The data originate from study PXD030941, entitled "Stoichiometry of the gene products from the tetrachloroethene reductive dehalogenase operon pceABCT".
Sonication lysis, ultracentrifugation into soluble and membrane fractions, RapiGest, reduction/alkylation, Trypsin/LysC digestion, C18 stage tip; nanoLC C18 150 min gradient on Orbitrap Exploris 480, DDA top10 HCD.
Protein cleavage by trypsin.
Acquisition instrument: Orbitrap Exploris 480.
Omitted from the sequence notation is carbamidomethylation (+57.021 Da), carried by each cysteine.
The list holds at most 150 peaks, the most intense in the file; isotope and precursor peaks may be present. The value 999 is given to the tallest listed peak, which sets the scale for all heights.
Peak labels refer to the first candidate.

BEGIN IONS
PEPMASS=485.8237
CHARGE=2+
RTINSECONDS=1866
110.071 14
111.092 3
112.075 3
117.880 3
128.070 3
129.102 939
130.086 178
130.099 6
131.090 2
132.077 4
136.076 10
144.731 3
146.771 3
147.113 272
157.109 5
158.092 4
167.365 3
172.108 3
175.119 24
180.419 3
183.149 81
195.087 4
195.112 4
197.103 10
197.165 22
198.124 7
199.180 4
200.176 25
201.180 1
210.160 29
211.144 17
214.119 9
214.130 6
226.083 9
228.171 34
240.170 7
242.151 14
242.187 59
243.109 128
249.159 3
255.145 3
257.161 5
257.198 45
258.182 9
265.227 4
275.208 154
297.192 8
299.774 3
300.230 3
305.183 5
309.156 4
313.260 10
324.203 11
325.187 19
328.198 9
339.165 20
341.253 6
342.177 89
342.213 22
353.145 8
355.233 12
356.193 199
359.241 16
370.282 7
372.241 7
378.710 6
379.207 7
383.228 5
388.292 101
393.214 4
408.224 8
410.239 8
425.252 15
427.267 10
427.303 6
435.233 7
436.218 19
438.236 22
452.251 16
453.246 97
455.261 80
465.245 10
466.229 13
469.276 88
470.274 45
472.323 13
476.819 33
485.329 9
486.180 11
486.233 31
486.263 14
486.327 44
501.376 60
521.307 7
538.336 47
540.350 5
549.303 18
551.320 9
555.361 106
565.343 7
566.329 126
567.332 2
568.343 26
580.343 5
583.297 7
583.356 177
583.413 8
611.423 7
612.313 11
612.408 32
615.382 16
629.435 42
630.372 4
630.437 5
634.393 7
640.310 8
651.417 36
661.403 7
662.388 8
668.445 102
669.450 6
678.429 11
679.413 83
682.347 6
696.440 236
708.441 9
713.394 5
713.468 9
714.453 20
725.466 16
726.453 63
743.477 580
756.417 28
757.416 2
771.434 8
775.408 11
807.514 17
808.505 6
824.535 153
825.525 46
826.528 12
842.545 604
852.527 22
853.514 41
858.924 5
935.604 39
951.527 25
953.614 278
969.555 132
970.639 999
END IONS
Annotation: 147.11 -> y1 +K; 275.21 -> y2 +K; 388.29 -> y3 +L; 501.38 -> y4 +I; 629.44 -> y5 +Q; 743.48 -> y6 +N; 372.24 -> y6^2; 842.55 -> y7 +V; 228.17 -> b2 +KV; 342.21 -> b3 +N; 583.36 -> b5 +QI; 696.44 -> b6 +L; 824.54 -> b7 +K; 129.10 -> y1-H2O; 130.09 -> y1-NH3; 257.20 -> y2-H2O; 258.18 -> y2-NH3; 370.28 -> y3-H2O; 612.41 -> y5-NH3; 726.45 -> y6-NH3; 825.53 -> y7-NH3; 210.16 -> b2-H2O; 211.14 -> b2-NH3; 324.20 -> b3-H2O; 325.19 -> b3-NH3; 453.25 -> b4-NH3; 565.34 -> b5-H2O; 566.33 -> b5-NH3; 678.43 -> b6-H2O; 679.41 -> b6-NH3; 807.51 -> b7-NH3; 200.18 -> a2; 555.36 -> a5; 668.45 -> a6; 476.82 -> precursor-H2O^2; 970.64 -> precursor; 214.12 -> VN internal; 242.15 -> QI internal; 242.19 -> LK internal; 243.11 -> NQ internal; 342.18 -> VNQ internal; 355.23 -> QIL internal; 356.19 -> NQI internal; 455.26 -> VNQI internal; 469.28 -> NQIL internal; 131.09 -> y1-NH3 M+1; 201.18 -> a2 M+1; 567.33 -> b5-NH3 M+1; 630.44 -> y5 M+1; 669.45 -> a6 M+1; 826.53 -> y7-NH3 M+1
First choice: KVNQILKK
Estimated confidence: 99%
Mods: none | Formula: C44H83N13O11 | Calculated mass: 969.6335 Da | Precursor mass error: -0.7 ppm | Matched intensity: 80% | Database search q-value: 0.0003 | Precursor neutral mass: 969.633 Da